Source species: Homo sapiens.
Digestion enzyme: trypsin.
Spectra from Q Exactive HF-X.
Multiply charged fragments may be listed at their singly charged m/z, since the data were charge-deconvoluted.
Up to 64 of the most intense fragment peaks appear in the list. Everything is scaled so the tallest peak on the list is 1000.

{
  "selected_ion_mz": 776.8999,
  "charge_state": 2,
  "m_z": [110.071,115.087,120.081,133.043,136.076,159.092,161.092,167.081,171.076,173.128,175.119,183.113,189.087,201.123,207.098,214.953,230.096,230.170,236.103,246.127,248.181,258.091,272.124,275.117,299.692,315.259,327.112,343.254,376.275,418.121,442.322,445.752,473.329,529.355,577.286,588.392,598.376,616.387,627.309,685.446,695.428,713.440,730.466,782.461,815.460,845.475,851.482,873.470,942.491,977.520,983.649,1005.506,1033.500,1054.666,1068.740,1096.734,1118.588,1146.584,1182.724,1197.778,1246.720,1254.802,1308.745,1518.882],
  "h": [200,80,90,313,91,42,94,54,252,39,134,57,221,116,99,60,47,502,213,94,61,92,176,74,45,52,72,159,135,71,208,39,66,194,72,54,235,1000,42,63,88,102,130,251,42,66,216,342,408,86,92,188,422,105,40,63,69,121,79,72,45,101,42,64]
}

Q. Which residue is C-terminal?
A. Threonine (T)

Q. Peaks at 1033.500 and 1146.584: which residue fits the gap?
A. A difference of 113.084 is observed; it matches leucine or isoleucine (L/I), residue mass 113.084.

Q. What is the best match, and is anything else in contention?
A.
* [+229.1629]-LVSSPC[+57.0215]C[+57.0215]IVTST (prob. 0.99)

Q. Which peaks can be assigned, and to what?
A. [(207.098, "y2"), (343.254, "b1"), (442.322, "b2"), (529.355, "b3"), (616.387, "b4"), (713.440, "b5"), (873.470, "b6"), (1033.500, "b7"), (1146.584, "b8"), (189.087, "y2-H2O"), (598.376, "b4-H2O"), (695.428, "b5-H2O"), (315.259, "a1"), (588.392, "a4"), (685.446, "a5"), (845.475, "a6"), (1005.506, "a7"), (1118.588, "a8"), (272.124, "int SSP"), (418.121, "int PC[+57.0215]C[+57.0215]"), (133.043, "imm C(cam)"), (230.170, "tag ion")]

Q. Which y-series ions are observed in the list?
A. y2.

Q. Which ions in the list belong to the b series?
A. b1, b2, b3, b4, b5, b6, b7 and b8.

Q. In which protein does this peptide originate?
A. Heat shock protein HSP 90-beta (HSP90AB1, P08238), residues 584 to 595 (shared; other genes: 1).